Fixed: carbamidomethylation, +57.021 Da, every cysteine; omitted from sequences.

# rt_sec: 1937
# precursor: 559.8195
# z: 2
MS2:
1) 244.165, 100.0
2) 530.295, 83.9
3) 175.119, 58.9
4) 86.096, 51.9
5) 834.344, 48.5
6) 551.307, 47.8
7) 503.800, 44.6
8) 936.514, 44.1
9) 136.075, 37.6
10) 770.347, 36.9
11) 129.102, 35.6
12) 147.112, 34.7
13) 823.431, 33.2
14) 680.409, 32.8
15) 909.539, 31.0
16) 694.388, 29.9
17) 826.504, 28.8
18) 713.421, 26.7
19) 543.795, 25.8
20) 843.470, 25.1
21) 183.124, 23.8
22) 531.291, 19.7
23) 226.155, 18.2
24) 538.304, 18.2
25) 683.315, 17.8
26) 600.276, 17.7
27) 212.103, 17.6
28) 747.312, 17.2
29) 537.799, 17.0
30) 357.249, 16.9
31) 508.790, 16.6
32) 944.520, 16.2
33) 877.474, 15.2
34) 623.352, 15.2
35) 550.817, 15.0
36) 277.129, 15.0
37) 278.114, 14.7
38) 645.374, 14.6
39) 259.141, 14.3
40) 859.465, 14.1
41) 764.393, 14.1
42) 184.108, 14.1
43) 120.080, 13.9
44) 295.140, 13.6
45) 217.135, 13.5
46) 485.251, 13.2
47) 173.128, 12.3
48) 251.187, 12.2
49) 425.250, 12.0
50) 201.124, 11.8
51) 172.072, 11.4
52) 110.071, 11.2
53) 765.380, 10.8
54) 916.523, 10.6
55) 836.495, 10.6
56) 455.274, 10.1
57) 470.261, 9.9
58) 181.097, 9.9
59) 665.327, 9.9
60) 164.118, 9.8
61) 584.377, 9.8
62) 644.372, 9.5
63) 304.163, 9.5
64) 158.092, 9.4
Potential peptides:
1. (+26.02)-RLEAALYTR [80%]
2. something unlisted [20%]
Measured neutral mass: 1117.624 Da
Ions assigned: y1 (175.119), y5 (623.352), y6 (694.388), y7 (823.431), y8 (936.514), b1 (183.124), b3 (425.250), b6 (680.409), b7 (843.470), b8 (944.520), y1-NH3 (158.092), y2-NH3 (259.141), a8 (916.523), parent-H2O++ (550.817), parent-NH3++ (551.307), imm L/I (86.096), imm Y (136.075)

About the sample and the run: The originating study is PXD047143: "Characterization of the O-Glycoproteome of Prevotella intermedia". The sample was sourced from Prevotella intermedia ATCC 25611 = DSM 20706. The sample was digested using trypsin. The data come from Orbitrap Fusion Lumos.